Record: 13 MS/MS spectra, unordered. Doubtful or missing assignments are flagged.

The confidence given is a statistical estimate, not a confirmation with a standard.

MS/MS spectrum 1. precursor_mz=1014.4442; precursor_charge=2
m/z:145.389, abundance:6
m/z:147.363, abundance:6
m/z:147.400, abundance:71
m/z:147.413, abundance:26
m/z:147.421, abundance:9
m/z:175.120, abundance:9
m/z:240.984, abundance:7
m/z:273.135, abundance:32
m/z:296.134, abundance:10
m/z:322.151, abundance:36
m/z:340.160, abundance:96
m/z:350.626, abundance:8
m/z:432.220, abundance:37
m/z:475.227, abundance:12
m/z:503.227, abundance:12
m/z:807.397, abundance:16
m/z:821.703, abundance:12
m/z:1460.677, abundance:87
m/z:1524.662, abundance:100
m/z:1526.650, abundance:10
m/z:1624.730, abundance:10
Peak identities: 175.120 = y1 +R, 432.220 = y4 +AAD, 807.397 = y7 +IFD, 1524.662 = y14, 340.160 = b3 +TTH, 503.227 = b4 +Y, 322.151 = b3-18, 475.227 = a4
Candidate: TTHYPSGDVM[Oxidation]DIFDAADR selected as M+1 [85%]
Chemical formula: C86H127N23O32S
Calculated mass: 2025.8738 Da
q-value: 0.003
Protein: Cytoplasmic aconitate hydratase (LOC113491646, A0A7E5V8A9)
Position in protein: 745-762

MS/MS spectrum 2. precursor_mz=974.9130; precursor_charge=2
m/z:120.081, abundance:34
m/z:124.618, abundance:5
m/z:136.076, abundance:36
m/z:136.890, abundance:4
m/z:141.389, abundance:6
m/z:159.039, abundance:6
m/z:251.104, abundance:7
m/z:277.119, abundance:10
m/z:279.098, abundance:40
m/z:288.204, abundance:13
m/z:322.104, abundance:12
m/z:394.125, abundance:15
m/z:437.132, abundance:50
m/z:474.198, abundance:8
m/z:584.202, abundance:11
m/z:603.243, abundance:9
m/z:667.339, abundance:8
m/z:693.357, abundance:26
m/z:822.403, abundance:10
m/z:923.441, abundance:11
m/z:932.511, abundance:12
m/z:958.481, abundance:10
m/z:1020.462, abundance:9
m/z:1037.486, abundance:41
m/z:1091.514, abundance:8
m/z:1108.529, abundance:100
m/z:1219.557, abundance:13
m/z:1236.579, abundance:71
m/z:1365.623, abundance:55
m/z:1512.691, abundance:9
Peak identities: 288.204 = y2 +LR, 693.357 = y5 +FEE, 822.403 = y6 +E, 923.441 = y7 +T, 1037.486 = y8 +N, 1108.529 = y9 +A, 1236.579 = y10 +Q, 1365.623 = y11 +E, 1512.691 = y12 +F, 159.039 = b1 +[Carbamyl]-D, 322.104 = b2 +Y, 437.132 = b3 +D, 584.202 = b4 +F, 1020.462 = y8-17, 1091.514 = y9-17, 1219.557 = y10-17, 251.104 = YD-28 internal, 277.119 = FE internal, 279.098 = YD internal, 120.081 = Imm-F, 136.076 = Imm-Y
Candidate: [Carbamyl]-DYDFEQANTEFEELR [85%]
Chemical formula: C84H117N21O33
Calculated mass: 1947.8123 Da
Error: -0.4 ppm
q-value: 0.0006

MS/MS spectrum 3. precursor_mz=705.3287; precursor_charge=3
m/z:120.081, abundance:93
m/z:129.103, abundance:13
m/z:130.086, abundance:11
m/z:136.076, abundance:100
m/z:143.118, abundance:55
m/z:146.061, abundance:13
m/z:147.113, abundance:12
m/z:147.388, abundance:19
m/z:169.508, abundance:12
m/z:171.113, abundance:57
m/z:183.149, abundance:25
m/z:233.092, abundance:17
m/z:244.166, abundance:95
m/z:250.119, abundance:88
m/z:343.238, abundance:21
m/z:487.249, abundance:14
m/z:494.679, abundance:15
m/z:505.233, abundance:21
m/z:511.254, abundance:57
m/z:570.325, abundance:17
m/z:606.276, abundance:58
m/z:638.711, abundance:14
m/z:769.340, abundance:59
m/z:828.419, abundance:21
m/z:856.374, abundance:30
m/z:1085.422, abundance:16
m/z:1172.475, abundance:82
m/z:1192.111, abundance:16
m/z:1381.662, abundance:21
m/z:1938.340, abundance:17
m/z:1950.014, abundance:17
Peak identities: 147.113 = y1 +K, 505.233 = y4 +NED, 606.276 = y5 +T, 769.340 = y6 +Y, 856.374 = y7 +S, 1172.475 = y10 +SDN, 171.113 = b2 +AV, 828.419 = b8, 129.103 = y1-18, 130.086 = y1-17, 143.118 = a2, 511.254 = PIGNE internal, 120.081 = Imm-F, 136.076 = Imm-Y
Candidate: AVFPIGNEISDNSYTNEDK selected as M+1 [99%]
Chemical formula: C91H137N23O35
Calculated mass: 2111.9647 Da
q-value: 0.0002
Protein: RNA exonuclease 5 (LOC113495914, A0A7E5VR12)
Position in protein: 191-209

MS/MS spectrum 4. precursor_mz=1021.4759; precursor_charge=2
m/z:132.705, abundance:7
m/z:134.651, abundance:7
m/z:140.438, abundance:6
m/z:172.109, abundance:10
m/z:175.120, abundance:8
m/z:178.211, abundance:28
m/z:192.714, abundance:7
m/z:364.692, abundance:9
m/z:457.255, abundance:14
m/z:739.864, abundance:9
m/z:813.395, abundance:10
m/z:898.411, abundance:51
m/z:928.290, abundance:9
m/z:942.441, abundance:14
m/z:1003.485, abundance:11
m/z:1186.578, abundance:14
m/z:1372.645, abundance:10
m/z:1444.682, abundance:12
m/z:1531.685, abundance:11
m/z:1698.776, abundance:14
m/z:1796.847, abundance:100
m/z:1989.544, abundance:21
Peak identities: 175.120 = y1 +R, 457.255 = y4 +PGQ, 813.395 = y7 +NQN, 942.441 = y8 +E, 1186.578 = y10 +ML, 1372.645 = y12 +AD, 1698.776 = y16, 898.411 = y17^2 +P
Candidate: ASSPPASAADMLENQNPGQR selected as M+1 [90%]
Chemical formula: C82H133N27O32S
Calculated mass: 2039.9331 Da
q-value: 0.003
Protein: Striatin-interacting protein 1 (LOC113500551, A0A7E5W910)
Position in protein: 298-317

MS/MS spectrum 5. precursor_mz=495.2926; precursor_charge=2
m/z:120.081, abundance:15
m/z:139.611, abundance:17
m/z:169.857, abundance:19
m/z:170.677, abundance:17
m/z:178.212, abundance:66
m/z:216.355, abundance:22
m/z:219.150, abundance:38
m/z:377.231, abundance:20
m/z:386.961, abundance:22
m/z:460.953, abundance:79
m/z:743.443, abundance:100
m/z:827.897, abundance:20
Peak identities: none made
Candidate: unknown

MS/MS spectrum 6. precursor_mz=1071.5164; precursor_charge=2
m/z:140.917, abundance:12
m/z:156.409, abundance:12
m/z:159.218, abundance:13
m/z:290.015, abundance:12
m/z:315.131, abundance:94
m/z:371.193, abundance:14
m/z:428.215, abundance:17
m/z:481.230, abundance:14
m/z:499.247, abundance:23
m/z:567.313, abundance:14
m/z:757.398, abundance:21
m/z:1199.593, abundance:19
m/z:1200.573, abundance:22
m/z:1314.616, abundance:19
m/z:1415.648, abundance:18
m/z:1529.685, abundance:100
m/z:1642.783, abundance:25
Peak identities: 757.398 = y6, 1199.593 = y10, 1314.616 = y11 +D, 1415.648 = y12 +T, 1529.685 = y13 +N, 1642.783 = y14 +I, 315.131 = b3 +GEQ, 428.215 = b4 +I, 499.247 = b5 +A, 371.193 = EQI internal
Candidate: GEQIAINTDGQQESSWHIK selected as M+1 [90%]
Chemical formula: C91H141N27O33
Calculated mass: 2140.0185 Da
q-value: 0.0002
Protein: DNA-directed RNA polymerase III subunit RPC5 (LOC113494687, A0A7E5VL33)
Position in protein: 72-90

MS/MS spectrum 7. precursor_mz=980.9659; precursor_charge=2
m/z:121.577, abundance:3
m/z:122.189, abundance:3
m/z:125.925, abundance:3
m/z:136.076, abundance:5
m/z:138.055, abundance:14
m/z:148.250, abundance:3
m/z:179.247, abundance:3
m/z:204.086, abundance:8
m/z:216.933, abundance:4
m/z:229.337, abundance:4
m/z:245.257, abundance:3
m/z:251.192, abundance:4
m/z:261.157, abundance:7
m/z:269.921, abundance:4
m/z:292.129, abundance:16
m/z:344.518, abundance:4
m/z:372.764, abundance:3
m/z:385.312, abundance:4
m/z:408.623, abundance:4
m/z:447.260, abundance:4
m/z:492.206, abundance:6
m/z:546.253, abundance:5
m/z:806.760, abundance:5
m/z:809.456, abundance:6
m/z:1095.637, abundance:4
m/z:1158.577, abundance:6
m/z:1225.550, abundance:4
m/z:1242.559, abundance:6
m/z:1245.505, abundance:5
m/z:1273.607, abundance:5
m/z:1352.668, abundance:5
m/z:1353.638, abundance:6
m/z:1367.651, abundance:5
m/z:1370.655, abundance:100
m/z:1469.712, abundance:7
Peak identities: 261.157 = y2 +NK, 447.260 = y4 +SV, 1158.577 = y11, 1273.607 = y12 +D, 1370.655 = y13 +P, 1469.712 = y14 +V, 292.129 = b3 +AYG, 492.206 = b5 +AE, 1245.505 = b12, 1352.668 = y13-18, 1353.638 = y13-17, 136.076 = Imm-Y
Candidate: AYGAEVPDSFDALGVSVNK + a sodium ion in place of a proton (+21.982 Da) (site open) [40%]

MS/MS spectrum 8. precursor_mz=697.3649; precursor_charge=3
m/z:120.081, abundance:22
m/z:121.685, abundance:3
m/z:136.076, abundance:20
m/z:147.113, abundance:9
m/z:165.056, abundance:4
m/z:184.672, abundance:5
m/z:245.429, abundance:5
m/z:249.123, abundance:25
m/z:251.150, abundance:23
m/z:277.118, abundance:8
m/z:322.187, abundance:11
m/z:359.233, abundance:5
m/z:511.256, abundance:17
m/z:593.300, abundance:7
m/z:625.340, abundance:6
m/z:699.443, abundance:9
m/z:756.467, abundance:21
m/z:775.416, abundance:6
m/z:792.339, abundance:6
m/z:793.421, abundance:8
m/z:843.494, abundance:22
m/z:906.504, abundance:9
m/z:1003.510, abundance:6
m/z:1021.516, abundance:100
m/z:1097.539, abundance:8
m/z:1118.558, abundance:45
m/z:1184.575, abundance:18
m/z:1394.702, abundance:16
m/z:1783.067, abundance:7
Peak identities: 625.340 = y5, 1021.516 = y9, 511.256 = y9^2, 1184.575 = y10 +Y, 251.150 = b2 +LH, 322.187 = b3 +A, 793.421 = b7, 906.504 = b8 +I, 1394.702 = b12, 1003.510 = y9-18, 775.416 = b7-18, 136.076 = Imm-Y
Candidate: LHALETQIYPNNAHELAR [90%]
Chemical formula: C92H144N28O28
Calculated mass: 2089.0705 Da
Error: +1.1 ppm
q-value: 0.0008
Protein: Transcription factor AP-4 (LOC113497378, A0A7E5VWL8)
Position in protein: 195-212

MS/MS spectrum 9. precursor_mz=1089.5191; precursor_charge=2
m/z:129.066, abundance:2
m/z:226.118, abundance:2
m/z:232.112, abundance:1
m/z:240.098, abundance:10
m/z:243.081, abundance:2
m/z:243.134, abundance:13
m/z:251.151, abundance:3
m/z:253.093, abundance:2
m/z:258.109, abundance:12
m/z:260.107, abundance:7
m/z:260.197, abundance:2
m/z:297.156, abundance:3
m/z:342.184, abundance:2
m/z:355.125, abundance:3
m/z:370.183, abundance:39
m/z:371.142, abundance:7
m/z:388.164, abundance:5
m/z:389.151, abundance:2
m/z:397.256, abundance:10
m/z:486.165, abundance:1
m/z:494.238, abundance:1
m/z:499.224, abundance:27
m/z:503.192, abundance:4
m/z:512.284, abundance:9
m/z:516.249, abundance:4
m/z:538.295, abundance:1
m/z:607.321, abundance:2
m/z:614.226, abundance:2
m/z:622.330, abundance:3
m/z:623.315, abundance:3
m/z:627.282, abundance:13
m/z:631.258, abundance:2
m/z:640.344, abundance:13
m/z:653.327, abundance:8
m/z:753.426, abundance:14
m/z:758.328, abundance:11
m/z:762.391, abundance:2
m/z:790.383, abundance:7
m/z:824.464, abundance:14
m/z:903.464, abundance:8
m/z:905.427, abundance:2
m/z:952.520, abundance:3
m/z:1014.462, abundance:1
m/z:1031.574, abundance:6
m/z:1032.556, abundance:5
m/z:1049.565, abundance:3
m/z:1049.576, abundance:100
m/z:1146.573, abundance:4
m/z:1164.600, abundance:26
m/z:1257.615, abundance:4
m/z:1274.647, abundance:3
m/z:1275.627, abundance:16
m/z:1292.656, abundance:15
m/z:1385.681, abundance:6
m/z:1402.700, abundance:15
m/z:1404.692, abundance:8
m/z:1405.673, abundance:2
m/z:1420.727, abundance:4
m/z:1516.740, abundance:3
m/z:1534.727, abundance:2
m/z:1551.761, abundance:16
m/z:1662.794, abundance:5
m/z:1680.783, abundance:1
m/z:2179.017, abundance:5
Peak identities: 260.197 = y2 +LK, 397.256 = y3 +H, 512.284 = y4 +D, 640.344 = y5 +Q, 753.426 = y6 +L, 824.464 = y7 +A, 952.520 = y8 +Q, 1049.576 = y9 +P, 1164.600 = y10 +D, 1292.656 = y11 +Q, 1420.727 = y12 +Q, 1551.761 = y13 +M, 1662.794 = y14 +Q[Ammonia-loss], 516.249 = b4, 627.282 = b5 +Q[Ammonia-loss], 758.328 = b6 +M, 622.330 = y5-18, 623.315 = y5-17, 1031.574 = y9-18, 1032.556 = y9-17, 1274.647 = y11-18, 1275.627 = y11-17, 1402.700 = y12-18, 1534.727 = y13-17, 226.118 = PQ internal, 232.112 = MQ-28 internal, 243.081 = Q[Ammonia-loss]M internal, 243.134 = LE internal, 251.151 = HL internal, 253.093 = DH internal, 260.107 = MQ internal, 297.156 = PQA internal, 371.142 = Q[Ammonia-loss]MQ internal, 388.164 = MQQ internal, 494.238 = LQDH internal, 503.192 = MQQD internal, 653.327 = PQALQD internal
Candidate: C[Carbamidomethyl]ILEQ[Ammonia-loss]MQQDPQALQDHLK [55%]

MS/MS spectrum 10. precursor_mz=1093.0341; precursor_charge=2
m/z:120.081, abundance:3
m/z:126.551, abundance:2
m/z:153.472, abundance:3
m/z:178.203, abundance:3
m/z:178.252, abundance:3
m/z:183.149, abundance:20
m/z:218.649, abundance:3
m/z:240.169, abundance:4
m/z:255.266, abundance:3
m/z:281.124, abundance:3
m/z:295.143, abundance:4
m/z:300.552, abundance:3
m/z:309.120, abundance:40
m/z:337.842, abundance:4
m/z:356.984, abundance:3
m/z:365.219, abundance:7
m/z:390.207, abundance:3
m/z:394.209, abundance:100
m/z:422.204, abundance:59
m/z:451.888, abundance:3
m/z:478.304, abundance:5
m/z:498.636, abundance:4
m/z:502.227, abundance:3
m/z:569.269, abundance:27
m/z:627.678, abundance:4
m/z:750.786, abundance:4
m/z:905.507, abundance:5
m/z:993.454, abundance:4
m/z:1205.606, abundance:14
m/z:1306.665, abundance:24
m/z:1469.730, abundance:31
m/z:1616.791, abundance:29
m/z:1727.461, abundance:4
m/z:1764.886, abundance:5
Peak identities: 365.219 = y3 +FAK, 478.304 = y4 +L, 905.507 = y8, 1205.606 = y11 +GNE, 1306.665 = y12 +T, 1469.730 = y13 +Y, 1616.791 = y14 +F, 309.120 = b4, 422.204 = b5 +I, 569.269 = b6 +F, 281.124 = a4, 394.209 = a5, 295.143 = FF internal, 120.081 = Imm-F
Candidate: GN[Ammonia-loss]GPIFFYTGNEGQIELFAK [35%]

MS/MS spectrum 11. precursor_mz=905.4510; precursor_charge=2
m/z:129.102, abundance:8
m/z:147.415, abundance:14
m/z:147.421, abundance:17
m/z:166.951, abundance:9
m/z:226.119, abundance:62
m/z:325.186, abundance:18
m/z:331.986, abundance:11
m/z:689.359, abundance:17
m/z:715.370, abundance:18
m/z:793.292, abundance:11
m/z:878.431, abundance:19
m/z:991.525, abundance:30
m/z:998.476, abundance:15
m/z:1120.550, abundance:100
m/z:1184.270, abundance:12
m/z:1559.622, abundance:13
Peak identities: 689.359 = y7, 715.370 = b6, 878.431 = b7 +Y, 991.525 = b8 +I, 1120.550 = b9 +E
Candidate: KEQETVYIEPQVSSTA selected as M+1 [90%]
Chemical formula: C78H125N19O30
Calculated mass: 1807.8840 Da
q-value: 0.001
Protein: Tetraspanin-14-like (LOC113504476, A0A7E5WPI0)
Position in protein: 289-304

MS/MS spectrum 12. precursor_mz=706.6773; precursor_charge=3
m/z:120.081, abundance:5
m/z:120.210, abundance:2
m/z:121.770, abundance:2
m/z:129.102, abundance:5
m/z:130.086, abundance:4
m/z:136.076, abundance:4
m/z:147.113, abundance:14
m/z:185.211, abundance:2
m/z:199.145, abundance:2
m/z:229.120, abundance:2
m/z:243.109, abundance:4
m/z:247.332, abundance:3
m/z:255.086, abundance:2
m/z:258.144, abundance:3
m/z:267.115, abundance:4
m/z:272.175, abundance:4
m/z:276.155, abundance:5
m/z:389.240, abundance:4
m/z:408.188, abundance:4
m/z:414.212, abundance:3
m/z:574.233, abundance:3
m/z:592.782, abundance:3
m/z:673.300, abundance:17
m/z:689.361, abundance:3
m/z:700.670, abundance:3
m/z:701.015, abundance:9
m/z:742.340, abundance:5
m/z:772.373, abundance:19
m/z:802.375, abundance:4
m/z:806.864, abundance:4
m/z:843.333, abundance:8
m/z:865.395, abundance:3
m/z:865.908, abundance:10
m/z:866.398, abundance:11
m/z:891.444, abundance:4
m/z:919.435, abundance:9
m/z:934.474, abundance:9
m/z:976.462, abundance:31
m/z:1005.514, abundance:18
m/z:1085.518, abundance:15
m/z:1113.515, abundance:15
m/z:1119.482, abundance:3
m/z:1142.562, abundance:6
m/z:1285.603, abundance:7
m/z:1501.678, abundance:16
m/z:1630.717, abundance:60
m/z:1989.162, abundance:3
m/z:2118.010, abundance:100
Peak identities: 147.113 = y1 +K, 276.155 = y2 +E, 389.240 = y3 +L, 934.474 = y8, 1005.514 = y9 +A, 1142.562 = y10 +H, 574.233 = b4, 673.300 = b5 +V, 772.373 = b6 +V, 919.435 = b7 +F, 976.462 = b8 +G, 1113.515 = b9 +H, 592.782 = b10^2 +A, 1285.603 = b11 +T, 1501.678 = b13 +SE, 1630.717 = b14 +E, 865.395 = b15^2 +V, 129.102 = y1-18, 130.086 = y1-17, 258.144 = y2-18, 742.340 = b13-18^2, 806.864 = b14-18^2, 891.444 = a7, 1085.518 = a9, 700.670 = p-18^3, 2118.010 = p, 199.145 = VV internal, 229.120 = EV internal, 120.081 = Imm-F
Candidate: [Formyl]-MREEVVFGHATSEEVLEK [85%]
Chemical formula: C91H144N24O32S
Calculated mass: 2117.0099 Da
Error: +0.1 ppm
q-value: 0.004
Protein: Protein disulfide-isomerase (LOC113501793, A0A7E5WEJ6)
Position in protein: 175-192

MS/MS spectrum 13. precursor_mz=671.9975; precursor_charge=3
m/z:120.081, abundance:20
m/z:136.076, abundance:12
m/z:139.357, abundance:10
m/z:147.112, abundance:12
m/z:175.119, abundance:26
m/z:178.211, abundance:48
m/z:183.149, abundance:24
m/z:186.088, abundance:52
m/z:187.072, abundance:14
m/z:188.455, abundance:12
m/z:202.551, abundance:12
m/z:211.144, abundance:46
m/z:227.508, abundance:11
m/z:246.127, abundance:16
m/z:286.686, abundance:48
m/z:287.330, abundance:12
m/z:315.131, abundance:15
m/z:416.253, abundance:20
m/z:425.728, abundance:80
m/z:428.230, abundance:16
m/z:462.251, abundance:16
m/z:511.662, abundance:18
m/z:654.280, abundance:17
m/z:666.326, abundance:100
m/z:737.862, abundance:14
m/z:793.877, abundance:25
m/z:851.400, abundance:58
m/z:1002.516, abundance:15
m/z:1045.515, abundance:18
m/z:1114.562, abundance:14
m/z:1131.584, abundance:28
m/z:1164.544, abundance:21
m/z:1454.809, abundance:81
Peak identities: 175.119 = y1 +R, 286.686 = y4^2 +QLR, 425.728 = y6^2 +YD, 793.877 = y12^2, 428.230 = b3 +[Carbamyl]-RLD, 851.400 = b6 +FFE, 1164.544 = b9 +TPD, 1045.515 = y8-17, 666.326 = p-17^3, 120.081 = Imm-F, 136.076 = Imm-Y
Candidate: [Carbamyl]-RLDFFETPDYDQLRR [35%]

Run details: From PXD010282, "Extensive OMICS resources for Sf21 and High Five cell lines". Species listed for the study: Spodoptera frugiperda and Trichoplusia ni. For digestion, trypsin was used. Processing: isotope clusters collapsed and converted to charge 1; other peaks left as measured.